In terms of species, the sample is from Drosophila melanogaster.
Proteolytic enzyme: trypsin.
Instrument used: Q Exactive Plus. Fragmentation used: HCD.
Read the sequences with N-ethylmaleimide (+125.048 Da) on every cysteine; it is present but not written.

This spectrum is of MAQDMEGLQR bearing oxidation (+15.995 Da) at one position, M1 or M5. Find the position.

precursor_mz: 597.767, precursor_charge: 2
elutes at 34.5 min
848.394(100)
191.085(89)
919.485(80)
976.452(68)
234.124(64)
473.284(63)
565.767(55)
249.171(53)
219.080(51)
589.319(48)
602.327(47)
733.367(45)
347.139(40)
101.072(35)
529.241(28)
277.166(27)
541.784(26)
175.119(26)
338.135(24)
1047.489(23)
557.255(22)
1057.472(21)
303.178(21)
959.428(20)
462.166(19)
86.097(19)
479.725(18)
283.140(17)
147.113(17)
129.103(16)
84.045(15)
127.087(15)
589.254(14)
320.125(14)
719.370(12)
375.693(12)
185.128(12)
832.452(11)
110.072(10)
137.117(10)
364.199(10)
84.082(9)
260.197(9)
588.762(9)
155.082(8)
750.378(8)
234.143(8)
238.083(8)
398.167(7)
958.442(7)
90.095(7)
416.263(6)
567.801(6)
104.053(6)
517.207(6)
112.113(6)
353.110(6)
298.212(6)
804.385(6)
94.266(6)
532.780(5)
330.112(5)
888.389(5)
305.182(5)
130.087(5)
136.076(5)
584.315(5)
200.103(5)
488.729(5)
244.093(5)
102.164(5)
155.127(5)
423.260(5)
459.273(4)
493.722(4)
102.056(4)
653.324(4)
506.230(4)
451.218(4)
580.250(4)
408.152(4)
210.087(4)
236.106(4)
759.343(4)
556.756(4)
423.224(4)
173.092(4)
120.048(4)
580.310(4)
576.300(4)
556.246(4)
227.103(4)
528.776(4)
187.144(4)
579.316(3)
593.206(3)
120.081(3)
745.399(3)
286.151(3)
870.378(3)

Localized to M1: M[+15.9949]AQDMEGLQR. The modification must be on M1, not on M5, to fit b2 at 219.080, y7 at 848.394 and y8 at 976.452.

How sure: confident
Marked peaks:
* 175.119 = y1
* 303.178 = y2
* 416.263 = y3
* 473.284 = y4
* 602.327 = y5
* 733.367 = y6
* 848.394 = y7
* 976.452 = y8
* 488.729 = y8 2+
* 1047.489 = y9
* 219.080 = b2
* 347.139 = b3
* 462.166 = b4
* 593.206 = b5
* 286.151 = y2-NH3
* 584.315 = y5-H2O
* 958.442 = y8-H2O
* 959.428 = y8-NH3
* 479.725 = y8-H2O 2+
* 155.082 = b2-CH4SO
* 283.140 = b3-CH4SO
* 330.112 = b3-NH3
* 398.167 = b4-CH4SO
* 120.048 = a1
* 191.085 = a2
* 565.767 = prec-CH4SO 2+
* 588.762 = prec-H2O 2+
* 589.254 = prec-NH3 2+
* 200.103 = internal AQ
* 244.093 = internal QD
* 84.045 = imm(E-H2O)
* 86.097 = imm(L/I)
* 101.072 = imm(Q)
* 102.056 = imm(E)
* 104.053 = imm(M)